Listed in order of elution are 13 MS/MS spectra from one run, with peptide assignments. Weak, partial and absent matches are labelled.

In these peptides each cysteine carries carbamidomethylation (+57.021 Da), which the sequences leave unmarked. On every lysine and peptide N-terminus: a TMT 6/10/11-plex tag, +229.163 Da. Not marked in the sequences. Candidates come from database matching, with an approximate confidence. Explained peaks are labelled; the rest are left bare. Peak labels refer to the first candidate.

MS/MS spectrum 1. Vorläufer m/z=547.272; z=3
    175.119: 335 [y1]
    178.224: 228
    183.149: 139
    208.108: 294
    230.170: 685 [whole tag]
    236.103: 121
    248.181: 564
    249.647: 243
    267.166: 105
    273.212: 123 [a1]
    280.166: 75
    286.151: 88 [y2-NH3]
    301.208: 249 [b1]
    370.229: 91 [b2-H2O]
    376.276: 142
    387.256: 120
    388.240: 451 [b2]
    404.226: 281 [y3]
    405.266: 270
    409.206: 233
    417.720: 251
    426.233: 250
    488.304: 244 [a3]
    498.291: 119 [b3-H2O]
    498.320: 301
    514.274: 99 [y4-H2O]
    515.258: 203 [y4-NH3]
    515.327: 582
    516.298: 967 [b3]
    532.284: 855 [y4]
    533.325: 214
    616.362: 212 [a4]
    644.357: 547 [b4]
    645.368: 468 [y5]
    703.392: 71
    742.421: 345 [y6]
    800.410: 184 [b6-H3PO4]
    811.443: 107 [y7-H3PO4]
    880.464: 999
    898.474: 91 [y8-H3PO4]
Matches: {"ASQQSS[Phospho]PIQTQR": "more likely than not", "ASQQS[Phospho]SPIQTQR": "less likely"}

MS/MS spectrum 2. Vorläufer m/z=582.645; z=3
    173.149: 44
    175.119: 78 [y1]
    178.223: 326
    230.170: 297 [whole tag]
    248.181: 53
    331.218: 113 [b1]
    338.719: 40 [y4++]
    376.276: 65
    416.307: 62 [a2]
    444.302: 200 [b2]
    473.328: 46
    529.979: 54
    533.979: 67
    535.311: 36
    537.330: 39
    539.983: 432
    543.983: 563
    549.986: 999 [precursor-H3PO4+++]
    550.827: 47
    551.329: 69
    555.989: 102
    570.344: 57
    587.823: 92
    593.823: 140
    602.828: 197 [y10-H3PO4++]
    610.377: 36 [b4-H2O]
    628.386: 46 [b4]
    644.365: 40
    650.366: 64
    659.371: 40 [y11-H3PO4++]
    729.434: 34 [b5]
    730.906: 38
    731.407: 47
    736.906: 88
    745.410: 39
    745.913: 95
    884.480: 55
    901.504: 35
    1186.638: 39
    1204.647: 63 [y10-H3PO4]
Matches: {"TLPSTSSS[Phospho]GSKR": "less likely", "TLPSTS[Phospho]SSGSKR": "less likely", "TLPSTSS[Phospho]SGSKR": "less likely", "TLPSTSSSGS[Phospho]KR": "less likely"}

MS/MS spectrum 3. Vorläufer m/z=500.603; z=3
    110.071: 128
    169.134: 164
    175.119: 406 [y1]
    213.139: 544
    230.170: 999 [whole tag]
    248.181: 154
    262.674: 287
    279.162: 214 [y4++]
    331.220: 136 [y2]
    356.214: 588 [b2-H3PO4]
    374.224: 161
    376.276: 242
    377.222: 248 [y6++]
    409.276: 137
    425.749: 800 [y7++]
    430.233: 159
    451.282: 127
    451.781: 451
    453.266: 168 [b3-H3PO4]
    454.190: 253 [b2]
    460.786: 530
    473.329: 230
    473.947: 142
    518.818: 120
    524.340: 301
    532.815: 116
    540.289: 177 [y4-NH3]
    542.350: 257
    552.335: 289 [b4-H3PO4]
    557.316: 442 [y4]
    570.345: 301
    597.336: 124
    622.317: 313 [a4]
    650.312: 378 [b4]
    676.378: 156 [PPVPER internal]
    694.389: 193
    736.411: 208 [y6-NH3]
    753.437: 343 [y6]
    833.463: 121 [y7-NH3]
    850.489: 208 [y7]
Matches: {"GS[Phospho]PVPPVPERR": "almost certain"}
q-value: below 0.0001

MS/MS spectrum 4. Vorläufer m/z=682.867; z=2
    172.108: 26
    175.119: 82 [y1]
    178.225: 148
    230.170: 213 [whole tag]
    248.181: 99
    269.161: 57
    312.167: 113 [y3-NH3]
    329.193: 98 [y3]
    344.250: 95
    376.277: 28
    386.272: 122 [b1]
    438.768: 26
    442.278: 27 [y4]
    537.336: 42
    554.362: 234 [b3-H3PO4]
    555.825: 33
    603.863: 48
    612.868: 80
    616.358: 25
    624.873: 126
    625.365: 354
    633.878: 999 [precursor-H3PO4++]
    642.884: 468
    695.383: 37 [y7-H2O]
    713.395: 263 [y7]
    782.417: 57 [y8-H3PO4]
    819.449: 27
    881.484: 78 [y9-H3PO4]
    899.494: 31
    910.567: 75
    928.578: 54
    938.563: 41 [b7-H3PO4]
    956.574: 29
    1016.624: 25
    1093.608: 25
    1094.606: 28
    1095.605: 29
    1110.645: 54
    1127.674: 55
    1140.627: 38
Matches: {"RVS[Phospho]PSSLPGR": "almost certain"}
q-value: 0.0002

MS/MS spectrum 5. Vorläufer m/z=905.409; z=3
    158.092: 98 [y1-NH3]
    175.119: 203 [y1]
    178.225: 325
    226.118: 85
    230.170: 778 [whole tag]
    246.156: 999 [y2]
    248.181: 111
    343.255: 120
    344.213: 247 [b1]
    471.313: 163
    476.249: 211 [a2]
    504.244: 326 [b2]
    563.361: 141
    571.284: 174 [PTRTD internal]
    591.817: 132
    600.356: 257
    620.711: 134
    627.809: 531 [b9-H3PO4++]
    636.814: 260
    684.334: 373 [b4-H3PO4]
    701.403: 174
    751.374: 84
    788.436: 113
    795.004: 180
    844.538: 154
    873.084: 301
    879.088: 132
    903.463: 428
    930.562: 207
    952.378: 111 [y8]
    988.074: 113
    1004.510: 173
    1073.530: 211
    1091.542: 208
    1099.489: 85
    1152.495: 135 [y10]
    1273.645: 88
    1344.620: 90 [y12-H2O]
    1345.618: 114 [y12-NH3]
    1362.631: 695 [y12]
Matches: {"NCPT[Phospho]PTRTDPISLSNCTEDAR": "more likely than not", "NCPTPTRT[Phospho]DPISLSNCTEDAR": "less likely", "NCPTPT[Phospho]RTDPISLSNCTEDAR": "less likely"}

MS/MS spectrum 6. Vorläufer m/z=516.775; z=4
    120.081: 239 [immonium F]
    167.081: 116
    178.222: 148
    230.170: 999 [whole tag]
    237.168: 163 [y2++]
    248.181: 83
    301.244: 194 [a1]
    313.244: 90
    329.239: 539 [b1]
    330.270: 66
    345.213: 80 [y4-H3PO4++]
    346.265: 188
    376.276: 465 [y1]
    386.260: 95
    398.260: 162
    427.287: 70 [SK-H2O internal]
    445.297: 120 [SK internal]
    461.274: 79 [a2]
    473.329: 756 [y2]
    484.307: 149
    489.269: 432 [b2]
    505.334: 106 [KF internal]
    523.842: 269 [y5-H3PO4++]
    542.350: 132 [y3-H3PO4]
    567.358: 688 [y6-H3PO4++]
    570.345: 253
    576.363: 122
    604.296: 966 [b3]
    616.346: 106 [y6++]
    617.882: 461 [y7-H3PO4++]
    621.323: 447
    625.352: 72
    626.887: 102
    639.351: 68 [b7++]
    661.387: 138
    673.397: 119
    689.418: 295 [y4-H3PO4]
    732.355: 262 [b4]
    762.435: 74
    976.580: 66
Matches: {"VCDQTSKFS[Phospho]PK": "almost certain"}

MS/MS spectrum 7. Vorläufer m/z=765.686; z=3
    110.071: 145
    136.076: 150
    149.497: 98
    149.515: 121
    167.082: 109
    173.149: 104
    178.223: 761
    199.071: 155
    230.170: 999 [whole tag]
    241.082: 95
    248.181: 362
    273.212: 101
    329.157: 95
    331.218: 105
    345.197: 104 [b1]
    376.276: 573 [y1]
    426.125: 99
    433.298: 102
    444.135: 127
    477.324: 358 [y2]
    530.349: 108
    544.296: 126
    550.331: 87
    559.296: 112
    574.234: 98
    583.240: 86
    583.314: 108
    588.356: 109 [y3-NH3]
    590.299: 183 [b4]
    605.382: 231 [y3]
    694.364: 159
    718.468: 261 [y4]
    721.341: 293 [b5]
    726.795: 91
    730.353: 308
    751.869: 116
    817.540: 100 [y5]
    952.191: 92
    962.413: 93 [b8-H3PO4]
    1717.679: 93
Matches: {"DSGTMGS[Phospho]DSDESVIQTK": "more likely than not", "DSGTMGSDS[Phospho]DESVIQTK": "less likely", "DSGTMGSDSDES[Phospho]VIQTK": "less likely"}

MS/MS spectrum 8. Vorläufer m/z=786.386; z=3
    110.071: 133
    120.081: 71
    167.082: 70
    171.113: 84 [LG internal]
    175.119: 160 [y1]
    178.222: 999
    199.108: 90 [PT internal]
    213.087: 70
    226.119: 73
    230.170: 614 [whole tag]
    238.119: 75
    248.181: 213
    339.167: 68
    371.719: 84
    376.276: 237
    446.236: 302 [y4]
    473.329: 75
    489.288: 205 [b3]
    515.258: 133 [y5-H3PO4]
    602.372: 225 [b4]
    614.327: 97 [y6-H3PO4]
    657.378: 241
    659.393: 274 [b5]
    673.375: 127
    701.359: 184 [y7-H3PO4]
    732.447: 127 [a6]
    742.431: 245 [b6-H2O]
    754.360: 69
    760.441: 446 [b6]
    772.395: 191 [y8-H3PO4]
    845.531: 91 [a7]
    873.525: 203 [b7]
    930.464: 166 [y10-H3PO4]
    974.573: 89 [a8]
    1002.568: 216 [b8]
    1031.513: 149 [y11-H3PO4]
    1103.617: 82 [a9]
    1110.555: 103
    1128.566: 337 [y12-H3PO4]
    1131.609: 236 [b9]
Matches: {"TGTLGTLEEPTGTASVS[Phospho]PSSR": "almost certain"}

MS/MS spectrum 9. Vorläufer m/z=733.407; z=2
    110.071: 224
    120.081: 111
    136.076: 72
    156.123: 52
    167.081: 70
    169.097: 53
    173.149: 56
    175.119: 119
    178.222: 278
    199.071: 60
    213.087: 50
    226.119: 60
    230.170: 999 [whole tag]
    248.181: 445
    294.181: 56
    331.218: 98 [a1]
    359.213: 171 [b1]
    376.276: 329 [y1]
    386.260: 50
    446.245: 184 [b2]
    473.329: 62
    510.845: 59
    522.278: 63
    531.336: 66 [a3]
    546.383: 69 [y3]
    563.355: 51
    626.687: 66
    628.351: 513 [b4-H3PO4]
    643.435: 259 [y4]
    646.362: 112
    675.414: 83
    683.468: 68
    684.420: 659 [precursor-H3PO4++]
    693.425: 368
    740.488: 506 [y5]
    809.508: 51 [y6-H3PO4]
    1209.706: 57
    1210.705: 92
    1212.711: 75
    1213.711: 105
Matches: {"ESLS[Phospho]PPGLK": "almost certain"}
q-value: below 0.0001

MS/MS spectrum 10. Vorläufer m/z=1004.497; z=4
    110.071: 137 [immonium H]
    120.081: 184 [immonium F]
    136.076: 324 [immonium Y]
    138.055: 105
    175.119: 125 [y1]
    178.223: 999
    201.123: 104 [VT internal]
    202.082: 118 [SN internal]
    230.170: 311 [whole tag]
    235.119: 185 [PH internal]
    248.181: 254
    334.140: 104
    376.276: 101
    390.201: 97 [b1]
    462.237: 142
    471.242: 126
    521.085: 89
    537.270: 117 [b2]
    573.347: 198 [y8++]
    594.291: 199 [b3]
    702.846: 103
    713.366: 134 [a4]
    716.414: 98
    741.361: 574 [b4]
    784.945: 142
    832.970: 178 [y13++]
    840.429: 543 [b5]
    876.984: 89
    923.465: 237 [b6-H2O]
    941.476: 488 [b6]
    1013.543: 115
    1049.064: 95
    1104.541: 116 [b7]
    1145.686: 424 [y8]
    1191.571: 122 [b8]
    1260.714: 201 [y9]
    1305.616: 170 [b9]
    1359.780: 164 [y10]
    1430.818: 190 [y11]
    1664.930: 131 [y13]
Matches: {"CFGFVTYSNVEEADAAMAASPHAVDGNTVELKR": "highly likely"}
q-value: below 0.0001

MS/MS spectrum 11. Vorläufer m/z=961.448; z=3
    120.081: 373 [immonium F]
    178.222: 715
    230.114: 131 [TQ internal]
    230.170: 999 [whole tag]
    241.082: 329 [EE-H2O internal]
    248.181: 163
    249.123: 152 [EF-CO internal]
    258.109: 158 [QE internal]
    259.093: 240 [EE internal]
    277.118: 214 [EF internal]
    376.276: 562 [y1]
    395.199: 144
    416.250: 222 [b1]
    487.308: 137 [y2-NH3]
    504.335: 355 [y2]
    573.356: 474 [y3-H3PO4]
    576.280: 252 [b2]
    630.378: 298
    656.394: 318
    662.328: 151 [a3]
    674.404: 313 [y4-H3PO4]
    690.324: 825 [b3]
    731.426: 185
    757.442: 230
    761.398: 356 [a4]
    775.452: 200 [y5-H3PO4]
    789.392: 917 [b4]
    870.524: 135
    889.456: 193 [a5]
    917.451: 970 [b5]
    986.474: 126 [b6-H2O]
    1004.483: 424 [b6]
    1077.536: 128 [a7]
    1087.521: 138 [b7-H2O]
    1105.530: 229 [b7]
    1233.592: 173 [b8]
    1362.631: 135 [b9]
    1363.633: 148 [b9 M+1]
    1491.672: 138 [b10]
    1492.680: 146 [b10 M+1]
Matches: {"WCNVQSTQEEFEELTTS[Phospho]QK": "almost certain"}
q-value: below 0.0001

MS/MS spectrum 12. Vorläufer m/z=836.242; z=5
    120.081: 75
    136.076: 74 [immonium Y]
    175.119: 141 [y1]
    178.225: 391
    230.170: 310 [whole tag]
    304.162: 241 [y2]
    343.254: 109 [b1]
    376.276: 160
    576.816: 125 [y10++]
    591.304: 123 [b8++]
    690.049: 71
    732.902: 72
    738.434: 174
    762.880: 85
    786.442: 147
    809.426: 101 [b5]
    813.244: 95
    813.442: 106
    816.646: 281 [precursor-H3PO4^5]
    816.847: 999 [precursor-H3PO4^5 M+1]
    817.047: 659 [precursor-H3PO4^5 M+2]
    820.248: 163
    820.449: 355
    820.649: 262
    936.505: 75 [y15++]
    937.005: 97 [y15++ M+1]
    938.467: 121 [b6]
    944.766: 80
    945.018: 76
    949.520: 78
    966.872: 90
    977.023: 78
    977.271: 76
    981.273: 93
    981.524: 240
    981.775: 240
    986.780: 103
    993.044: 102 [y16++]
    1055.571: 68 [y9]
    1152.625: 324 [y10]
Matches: {"LYSSEESRPY[Phospho]TNKVITLWYRPPELLLGEER": "about even", "LYSSEESRPYT[Phospho]NKVITLWYRPPELLLGEER": "less likely", "LYSSEES[Phospho]RPYTNKVITLWYRPPELLLGEER": "less likely"}

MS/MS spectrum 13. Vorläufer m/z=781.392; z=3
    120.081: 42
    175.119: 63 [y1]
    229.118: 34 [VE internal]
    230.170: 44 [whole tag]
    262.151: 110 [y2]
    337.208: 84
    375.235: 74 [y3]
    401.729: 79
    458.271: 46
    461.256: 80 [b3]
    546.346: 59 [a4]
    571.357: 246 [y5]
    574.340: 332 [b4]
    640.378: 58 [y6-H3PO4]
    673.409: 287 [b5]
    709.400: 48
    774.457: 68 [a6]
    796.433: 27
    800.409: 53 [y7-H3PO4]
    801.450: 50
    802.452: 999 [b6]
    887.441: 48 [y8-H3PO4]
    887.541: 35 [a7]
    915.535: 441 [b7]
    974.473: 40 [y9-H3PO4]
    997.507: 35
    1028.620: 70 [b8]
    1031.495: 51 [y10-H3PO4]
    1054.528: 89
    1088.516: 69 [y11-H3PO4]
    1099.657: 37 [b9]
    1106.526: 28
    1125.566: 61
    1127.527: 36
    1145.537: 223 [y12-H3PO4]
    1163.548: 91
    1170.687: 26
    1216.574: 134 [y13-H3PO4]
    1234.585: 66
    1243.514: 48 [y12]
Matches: {"SGSIVELLAGGGSSCS[Phospho]PVLSR": "almost certain"}

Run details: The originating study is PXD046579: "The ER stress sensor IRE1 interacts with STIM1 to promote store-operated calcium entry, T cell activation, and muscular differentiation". Sample organism: Mus musculus. Proteolytic enzyme: trypsin. Spectra from Orbitrap Fusion Lumos, fragmentation method HCD.